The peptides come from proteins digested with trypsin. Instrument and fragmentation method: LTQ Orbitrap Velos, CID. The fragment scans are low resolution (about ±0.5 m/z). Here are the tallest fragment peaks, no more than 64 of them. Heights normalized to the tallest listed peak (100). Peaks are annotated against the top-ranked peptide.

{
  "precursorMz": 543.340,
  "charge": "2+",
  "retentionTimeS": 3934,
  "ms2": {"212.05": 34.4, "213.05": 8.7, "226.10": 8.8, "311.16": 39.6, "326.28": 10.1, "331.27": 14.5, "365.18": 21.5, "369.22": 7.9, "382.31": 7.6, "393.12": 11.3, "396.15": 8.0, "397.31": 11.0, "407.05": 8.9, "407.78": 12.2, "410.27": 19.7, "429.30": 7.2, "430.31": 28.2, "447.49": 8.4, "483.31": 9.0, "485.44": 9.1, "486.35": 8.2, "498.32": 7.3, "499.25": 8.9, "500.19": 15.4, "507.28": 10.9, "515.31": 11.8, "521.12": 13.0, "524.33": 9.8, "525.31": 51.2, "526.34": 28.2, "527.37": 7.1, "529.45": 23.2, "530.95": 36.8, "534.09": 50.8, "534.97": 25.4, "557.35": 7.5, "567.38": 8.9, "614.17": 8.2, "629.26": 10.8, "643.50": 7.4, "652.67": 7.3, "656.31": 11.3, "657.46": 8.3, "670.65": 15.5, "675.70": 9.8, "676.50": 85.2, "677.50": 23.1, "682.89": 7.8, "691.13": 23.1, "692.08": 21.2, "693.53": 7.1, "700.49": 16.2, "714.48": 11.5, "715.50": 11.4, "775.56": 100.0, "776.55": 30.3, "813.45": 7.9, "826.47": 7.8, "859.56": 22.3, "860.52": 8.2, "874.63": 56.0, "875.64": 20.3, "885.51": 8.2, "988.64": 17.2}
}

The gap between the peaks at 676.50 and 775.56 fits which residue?
The two peaks differ by 99.06; this matches valine (V), residue mass 99.07.

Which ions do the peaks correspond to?
y(4) = 430.31, y(5) = 529.45, y(6) = 676.50, y(7) = 775.56, y(8) = 874.63, y(9) = 988.64, b(2) = 212.05, b(3) = 311.16, b(4) = 410.27, b(5) = 557.35, b(6) = 656.31, b(8) = 826.47, a(4) = 382.31, parent-H2O^2+ = 534.09, y(6) isotope = 677.50, y(7) isotope = 776.55, y(8) isotope = 875.64

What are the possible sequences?
PNVVFVGLLK (secure)

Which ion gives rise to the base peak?
m/z 775.56 corresponds to y(7), i.e. the last 7 residues (VFVGLLK), charge 1+.

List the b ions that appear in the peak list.
b2, b3, b4, b5, b6 and b8.

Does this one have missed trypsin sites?
None present.

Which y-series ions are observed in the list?
y4, y5, y6, y7, y8 and y9.